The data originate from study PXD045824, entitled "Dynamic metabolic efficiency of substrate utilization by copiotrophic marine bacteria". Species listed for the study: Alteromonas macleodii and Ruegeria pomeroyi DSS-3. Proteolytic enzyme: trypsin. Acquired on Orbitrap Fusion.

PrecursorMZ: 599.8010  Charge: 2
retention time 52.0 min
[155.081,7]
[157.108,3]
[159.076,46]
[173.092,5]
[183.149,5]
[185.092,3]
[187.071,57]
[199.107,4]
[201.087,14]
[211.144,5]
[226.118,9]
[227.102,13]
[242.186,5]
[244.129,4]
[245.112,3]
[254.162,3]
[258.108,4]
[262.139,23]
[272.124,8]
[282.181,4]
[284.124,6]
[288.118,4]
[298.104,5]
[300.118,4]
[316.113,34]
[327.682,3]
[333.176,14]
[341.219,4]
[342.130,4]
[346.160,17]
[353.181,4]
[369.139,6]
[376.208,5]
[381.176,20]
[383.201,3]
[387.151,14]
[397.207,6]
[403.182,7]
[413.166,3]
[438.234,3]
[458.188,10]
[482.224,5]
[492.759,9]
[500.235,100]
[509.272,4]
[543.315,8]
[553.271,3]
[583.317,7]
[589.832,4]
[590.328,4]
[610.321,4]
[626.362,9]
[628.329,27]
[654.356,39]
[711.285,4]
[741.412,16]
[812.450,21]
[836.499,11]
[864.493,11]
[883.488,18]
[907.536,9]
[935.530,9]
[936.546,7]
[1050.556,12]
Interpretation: DAEAALKPGPET, probability 0.99
Intensity explained: 64% | Bonds covered: 8 of 11 | Source protein: Sec-independent protein translocase protein TatB (tatB, Q5LQ14) | Residues: 141-152 | Species: Ruegeria pomeroyi
Identified fragments: 155.081 (int(PG)); 159.076 (a2); 173.092 (int(AE-CO)); 187.071 (b2); 199.107 (int(PE-CO)); 201.087 (int(AE)); 227.102 (int(PE)); 242.186 (int(LK)); 272.124 (int(AEA)); 284.124 (int(GPE)); 288.118 (a3); 298.104 (b3-H2O); 316.113 (b3); 346.160 (y3); 369.139 (b4-H2O); 381.176 (int(PGPE)); 387.151 (b4); 403.182 (y4); 458.188 (b5); 482.224 (y5-H2O); 500.235 (y5); 610.321 (y6-H2O); 628.329 (y6); 741.412 (y7); 812.450 (y8); 883.488 (y9)